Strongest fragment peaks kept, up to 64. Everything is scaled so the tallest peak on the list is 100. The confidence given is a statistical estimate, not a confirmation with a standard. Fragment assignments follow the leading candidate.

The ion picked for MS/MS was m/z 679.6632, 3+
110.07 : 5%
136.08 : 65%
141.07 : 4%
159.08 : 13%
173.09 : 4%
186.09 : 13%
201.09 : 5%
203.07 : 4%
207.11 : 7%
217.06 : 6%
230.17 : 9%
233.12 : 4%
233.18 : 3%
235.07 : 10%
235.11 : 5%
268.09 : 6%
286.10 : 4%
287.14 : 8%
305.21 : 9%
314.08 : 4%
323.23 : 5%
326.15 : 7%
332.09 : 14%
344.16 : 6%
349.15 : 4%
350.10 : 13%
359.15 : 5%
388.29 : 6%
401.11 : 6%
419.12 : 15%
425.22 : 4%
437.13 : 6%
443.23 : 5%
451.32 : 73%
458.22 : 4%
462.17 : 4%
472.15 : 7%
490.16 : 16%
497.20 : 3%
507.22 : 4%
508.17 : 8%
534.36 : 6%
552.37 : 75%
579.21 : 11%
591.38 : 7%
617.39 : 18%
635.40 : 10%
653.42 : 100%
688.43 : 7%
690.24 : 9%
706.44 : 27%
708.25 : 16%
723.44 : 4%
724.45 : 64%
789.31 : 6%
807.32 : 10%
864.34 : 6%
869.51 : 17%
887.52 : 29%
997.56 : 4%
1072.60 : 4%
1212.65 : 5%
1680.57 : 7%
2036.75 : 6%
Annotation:
136.08	imm Y
141.07	SA-H2O internal
159.08	SA internal
173.09	AT internal
186.09	GQ internal
201.09	AE internal
203.07	b_2
207.11	YA-CO internal
217.06	SM[Oxidation]-H2O internal
235.07	SM[Oxidation] internal
235.11	YA internal
286.10	b_3-CH4SO
287.14	TGQ internal
305.21	whole tag
332.09	b_3-H2O
344.16	GTGQ internal
349.15	GQY internal
350.10	b_3
359.15	SAAE internal
419.12	b_4-H2O
437.13	b_4
451.32	y_1
490.16	b_5-H2O
508.17	b_5
534.36	y_2-H2O
552.37	y_2
579.21	b_6
635.40	y_3-H2O
653.42	y_3
690.24	b_7-H2O
706.44	y_4-H2O
708.25	b_7
724.45	y_4
789.31	b_8-H2O
807.32	b_8
864.34	b_9
869.51	y_5-H2O
887.52	y_5
997.56	y_6-H2O
1072.60	y_7
1212.65	y_9-H2O
Rank 1: DSM[Oxidation]SAAEVGTGQYATTK[TMTpro] (prob. 99%)
Modified residues: oxidation on M3 and a TMTpro tag on K17
Monoisotopic mass: 2035.9693 Da
Explained intensity: 84%
Bond coverage: 14 of 16
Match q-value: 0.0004
Protein match: Erythrocyte membrane protein band 4.1-like 3 (Epb41l3, A6KF70)
Location: 462-478
Measured neutral mass: 2035.968 Da

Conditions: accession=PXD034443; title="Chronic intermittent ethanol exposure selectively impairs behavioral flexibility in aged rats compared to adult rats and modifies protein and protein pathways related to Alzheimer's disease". The sample was obtained from Rattus norvegicus. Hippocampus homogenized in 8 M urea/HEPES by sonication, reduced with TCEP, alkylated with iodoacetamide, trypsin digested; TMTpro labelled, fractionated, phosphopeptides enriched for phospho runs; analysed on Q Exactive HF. Sample details: material: hippocampus; time: young adult (8 weeks old at start); tmt mix: ethanol gavage and water gavage rats; fraction: 8. Proteins were subjected to digestion with trypsin. Spectrometer: Q Exactive HF.